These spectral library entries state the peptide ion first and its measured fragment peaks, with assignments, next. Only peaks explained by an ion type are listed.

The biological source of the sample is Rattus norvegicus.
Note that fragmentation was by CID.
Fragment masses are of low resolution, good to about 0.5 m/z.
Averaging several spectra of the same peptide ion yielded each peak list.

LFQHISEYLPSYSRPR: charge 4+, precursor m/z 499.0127
- (233.20,8) <a2>
- (261.10,6) <b2>
- (431.90,100) <y7(2+)>
- (488.30,15) <y8(2+)>
- (526.30,3) <b4>
- (566.50,17) <b9(2+)>
- (569.80,25) <y9(2+)>
- (578.60,41) <y14(3+)>
- (627.60,55) <y15(3+)>
- (634.60,19) <y10(2+)>
- (678.10,22) <y11(2+) or y5>
- (734.30,5) <y12(2+)>
- (1018.40,7) <b8>
- (1019.40,5) <b8 iso1>
Assignment confidence: very high